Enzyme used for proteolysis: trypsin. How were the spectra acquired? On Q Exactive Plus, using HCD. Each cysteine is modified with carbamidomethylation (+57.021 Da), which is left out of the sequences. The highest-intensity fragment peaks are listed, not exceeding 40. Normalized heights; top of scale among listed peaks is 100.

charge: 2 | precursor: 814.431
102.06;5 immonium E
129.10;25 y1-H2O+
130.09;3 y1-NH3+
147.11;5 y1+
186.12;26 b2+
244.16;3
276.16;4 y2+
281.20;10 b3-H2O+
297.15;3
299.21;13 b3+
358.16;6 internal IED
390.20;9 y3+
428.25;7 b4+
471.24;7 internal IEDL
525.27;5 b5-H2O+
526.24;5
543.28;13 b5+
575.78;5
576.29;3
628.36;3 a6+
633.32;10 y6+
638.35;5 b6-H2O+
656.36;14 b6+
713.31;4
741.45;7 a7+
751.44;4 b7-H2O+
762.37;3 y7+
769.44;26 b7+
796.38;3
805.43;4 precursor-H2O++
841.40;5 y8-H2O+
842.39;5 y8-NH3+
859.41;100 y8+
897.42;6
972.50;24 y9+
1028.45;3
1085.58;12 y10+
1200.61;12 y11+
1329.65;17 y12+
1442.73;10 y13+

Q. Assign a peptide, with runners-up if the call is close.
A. GKIEDLLPEGSVNEK
Match confidence: 99%

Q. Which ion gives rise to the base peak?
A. The peak at m/z 859.41 is the ion y8+, which here means the last 8 residues (PEGSVNEK), charge 1+.

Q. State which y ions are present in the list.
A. y1, y2, y3, y6, y7, y8, y9, y10, y11, y12 and y13.

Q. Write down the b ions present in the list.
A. b2, b3, b4, b5, b6 and b7.